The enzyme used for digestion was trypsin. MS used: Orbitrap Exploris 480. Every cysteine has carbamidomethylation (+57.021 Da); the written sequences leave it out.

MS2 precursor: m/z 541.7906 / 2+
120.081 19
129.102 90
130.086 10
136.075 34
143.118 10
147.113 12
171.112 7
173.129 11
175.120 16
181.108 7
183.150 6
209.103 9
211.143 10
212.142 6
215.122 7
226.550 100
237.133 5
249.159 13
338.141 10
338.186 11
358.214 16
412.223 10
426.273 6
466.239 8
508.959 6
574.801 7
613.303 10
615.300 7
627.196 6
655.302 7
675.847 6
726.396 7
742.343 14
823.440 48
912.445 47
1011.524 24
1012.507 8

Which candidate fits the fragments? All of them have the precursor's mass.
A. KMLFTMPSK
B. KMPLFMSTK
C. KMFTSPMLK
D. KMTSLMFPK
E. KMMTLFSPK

B. Counting the matched b and y ions gives 3 for A, 6 for B, 3 for C, 3 for D and 3 for E.

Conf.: near certain, 99%
Annotation:
- imm(F), 120.081
- y1-H2O, 129.102
- y1-NH3, 130.086
- y1, 147.113
- y7^2, 412.223
- y4, 466.239
- y5, 613.303
- y6, 726.396
- y7, 823.440